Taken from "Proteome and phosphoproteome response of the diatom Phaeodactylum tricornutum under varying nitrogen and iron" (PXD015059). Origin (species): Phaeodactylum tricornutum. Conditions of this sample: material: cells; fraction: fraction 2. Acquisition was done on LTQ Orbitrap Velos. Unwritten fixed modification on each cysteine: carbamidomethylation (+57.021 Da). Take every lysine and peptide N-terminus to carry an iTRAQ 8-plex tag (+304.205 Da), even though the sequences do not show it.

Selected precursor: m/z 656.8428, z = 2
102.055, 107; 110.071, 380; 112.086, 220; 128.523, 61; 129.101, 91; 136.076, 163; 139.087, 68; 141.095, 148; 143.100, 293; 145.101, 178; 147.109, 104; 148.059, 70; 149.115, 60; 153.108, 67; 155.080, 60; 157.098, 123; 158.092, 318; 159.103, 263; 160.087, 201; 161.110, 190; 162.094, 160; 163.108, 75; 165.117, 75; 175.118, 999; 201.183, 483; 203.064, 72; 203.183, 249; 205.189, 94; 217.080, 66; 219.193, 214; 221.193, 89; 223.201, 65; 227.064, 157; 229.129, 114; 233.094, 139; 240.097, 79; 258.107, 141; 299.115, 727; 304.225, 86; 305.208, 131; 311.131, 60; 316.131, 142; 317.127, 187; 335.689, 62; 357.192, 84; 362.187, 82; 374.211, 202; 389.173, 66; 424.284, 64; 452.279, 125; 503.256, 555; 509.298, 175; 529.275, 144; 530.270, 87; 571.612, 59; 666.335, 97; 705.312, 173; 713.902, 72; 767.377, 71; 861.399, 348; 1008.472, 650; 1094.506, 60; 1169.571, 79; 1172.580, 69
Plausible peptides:
1. FGVSDEQAR, 99%
Molecular formula: C49[13C]7H89N16[15N]O19
Mass error: -1.2 ppm
Explained intensity: 33%
Cleavages seen: 6 of 8
Measured neutral mass: 1311.671 Da
Residues whose order the peaks leave open: S4-D5, Q7-A8
Annotation: 102.055 immonium E; 112.086 immonium R-NH3; 158.092 y1-NH3; 175.118 y1; 229.129 y2-NH3; 305.208 intact tag; 357.192 y3-NH3; 374.211 y3; 424.284 a1; 452.279 b1; 503.256 y4; 509.298 b2; 705.312 y6; 861.399 y8